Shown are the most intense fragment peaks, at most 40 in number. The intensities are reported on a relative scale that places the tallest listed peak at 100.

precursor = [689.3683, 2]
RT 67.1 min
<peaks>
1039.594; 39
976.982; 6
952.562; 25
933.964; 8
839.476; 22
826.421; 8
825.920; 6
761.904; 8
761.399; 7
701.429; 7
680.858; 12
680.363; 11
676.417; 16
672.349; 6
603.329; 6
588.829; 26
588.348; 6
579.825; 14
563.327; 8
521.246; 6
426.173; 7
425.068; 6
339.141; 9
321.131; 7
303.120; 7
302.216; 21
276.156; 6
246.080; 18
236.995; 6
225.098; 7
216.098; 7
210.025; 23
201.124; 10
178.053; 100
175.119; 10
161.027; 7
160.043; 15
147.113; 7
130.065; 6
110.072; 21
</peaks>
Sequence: NSHSLYLAGIFR
Estimated confidence: 0.99
Competing matches: none in contention
Modified residues: none
Molecular formula: C63H96N18O17
Precursor error: +1.4 ppm
Explained intensity: 46%
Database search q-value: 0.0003
Interpreted peaks: 175.119 -> y(1), 563.327 -> y(5), 676.417 -> y(6), 839.476 -> y(7), 952.562 -> y(8), 1039.594 -> y(9), 588.829 -> y(10)(2+), 339.141 -> b(3), 426.173 -> b(4), 579.825 -> y(10)-18(2+), 321.131 -> b(3)-18, 521.246 -> b(5)-18, 680.363 -> parent-18(2+), 680.858 -> parent-17(2+), 201.124 -> int SL, 225.098 -> int SH, 110.072 -> imm H

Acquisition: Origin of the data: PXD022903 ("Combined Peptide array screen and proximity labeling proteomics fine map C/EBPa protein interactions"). Organism: Homo sapiens. Conditions of this sample: strain: NB4; material: cells; genotype: BirA* ligase only (control); extract: neutravidin pulldown of biotinylated proteins; method: BioID, label-free DDA, Q Exactive HF-X. Digestion enzyme: trypsin. Fragmentation was done with HCD.